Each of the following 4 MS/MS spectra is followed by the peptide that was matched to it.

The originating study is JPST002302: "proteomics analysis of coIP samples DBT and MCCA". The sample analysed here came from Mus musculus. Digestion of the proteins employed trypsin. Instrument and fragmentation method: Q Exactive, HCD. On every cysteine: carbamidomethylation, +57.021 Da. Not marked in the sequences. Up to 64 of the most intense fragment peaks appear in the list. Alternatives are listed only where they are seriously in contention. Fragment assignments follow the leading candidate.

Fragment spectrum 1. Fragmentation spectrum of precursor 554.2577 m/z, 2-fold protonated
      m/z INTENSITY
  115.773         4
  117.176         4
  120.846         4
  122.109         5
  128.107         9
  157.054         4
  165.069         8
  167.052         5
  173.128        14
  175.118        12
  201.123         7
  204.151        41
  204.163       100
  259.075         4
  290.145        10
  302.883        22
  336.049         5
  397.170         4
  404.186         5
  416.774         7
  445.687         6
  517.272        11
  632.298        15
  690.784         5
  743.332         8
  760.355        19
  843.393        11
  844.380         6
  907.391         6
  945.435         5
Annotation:
175.118 y1
290.145 y2
404.186 y3
517.272 y4
632.298 y5
760.355 y6
907.391 y7
201.123 b2
743.332 y6-NH3
843.393 y7-CH4SO
445.687 y7-NH3²⁺
173.128 a2
Peptide call: VTM[Oxidation]QN[Deamidated]LNDR
Certainty: 98%
Alternative assignments: -
Mods: oxidation on M3 and deamidation on N5
Molecular formula: C43H74N14O18S
Error: -1.6 ppm
Backbone bonds with an ion: 7 of 8
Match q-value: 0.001

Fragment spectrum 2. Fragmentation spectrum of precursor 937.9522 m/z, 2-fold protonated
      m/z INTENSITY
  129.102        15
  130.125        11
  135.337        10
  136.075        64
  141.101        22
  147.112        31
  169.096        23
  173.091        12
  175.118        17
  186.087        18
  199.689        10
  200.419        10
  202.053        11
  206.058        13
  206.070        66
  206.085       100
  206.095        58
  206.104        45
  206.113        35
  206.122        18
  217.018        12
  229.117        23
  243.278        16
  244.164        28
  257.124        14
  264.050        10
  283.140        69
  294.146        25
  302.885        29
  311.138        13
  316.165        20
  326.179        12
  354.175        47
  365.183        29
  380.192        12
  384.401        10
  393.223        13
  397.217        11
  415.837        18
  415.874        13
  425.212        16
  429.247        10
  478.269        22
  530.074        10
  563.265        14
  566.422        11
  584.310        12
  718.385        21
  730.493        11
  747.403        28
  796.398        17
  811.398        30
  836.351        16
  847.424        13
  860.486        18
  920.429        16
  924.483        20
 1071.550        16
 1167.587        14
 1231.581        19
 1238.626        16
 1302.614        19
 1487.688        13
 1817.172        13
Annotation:
147.112 y1
294.146 y2
365.183 y3
478.269 y4
811.398 y7
924.483 y8
1071.550 y9
1231.581 y10
1302.614 y11
1487.688 y13
316.165 b3
129.102 y1-H2O
747.403 y7-CH4SO
860.486 y8-CH4SO
1167.587 y10-CH4SO
1238.626 y11-CH4SO
Peptide call: AFPANAACFLGFEIAM[Oxidation]K at M+1
Certainty: 98%
Alternative assignments: -
Mods: oxidation on M16
Molecular formula: C86H128N20O23S2
Backbone bonds with an ion: 11 of 16
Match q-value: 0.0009

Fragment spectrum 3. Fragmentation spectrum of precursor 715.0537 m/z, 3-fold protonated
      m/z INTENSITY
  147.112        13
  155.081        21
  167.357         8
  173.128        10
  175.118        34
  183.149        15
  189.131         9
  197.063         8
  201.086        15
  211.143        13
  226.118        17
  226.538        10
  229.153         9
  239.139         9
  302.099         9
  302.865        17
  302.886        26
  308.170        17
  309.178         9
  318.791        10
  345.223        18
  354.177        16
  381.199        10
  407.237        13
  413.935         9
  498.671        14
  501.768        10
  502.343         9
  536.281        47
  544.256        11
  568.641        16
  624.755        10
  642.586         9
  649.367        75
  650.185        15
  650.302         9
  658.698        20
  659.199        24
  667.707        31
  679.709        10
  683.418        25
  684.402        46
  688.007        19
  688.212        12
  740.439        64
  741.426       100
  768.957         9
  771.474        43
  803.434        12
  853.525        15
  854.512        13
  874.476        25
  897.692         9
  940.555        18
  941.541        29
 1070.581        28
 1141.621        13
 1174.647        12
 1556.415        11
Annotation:
175.118 y1
345.223 y3
684.402 y6
741.426 y7
854.512 y8
941.541 y9
1070.581 y10
1141.621 y11
308.170 b3
407.237 b4
536.281 b5
649.367 b6
803.434 b8
874.476 b9
501.768 b10²⁺
155.081 PG internal
183.149 IP-CO internal
201.086 AE internal
211.143 IP internal
226.118 PGA internal
354.177 PGAQ internal
Peptide call: GIHVEIPGAQAESLGPLQ[Deamidated]VAR
Certainty: 90%
Alternative assignments: -
Mods: deamidation on Q18
Molecular formula: C94H155N27O30
Error: -1.9 ppm
Backbone bonds with an ion: 14 of 20
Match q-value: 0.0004

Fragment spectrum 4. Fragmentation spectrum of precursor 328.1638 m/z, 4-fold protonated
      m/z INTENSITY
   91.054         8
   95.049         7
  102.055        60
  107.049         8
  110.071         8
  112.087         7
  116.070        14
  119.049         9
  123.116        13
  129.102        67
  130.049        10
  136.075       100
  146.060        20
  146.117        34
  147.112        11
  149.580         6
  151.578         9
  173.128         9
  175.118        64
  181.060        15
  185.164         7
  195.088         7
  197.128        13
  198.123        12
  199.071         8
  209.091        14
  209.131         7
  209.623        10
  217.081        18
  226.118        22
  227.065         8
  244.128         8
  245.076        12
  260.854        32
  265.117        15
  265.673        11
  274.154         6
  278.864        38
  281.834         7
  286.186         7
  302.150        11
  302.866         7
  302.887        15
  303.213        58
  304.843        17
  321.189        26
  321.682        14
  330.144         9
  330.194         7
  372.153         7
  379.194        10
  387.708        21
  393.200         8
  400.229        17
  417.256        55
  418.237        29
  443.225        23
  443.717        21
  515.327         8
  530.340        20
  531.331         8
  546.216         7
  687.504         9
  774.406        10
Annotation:
175.118 y1
303.213 y2
417.256 y3
209.131 y3²⁺
530.340 y4
265.673 y4²⁺
330.194 y5²⁺
774.406 y6
387.708 y6²⁺
244.128 b2
286.186 y2-NH3
400.229 y3-NH3
321.189 y5-H2O²⁺
321.682 y5-NH3²⁺
443.225 y7-H2O²⁺
443.717 y7-NH3²⁺
226.118 b2-H2O
379.194 a3
217.081 ED-CO internal
227.065 ED-H2O internal
245.076 ED internal
102.055 immonium E
112.087 immonium R-NH3
136.075 immonium Y
Peptide call: [Formyl]-SKYEDEINKR
Certainty: 85%
Alternative assignments: -
Mods: formylation on the N-terminus
Molecular formula: C55H88N16O21
Error: -3.7 ppm
Backbone bonds with an ion: 7 of 9
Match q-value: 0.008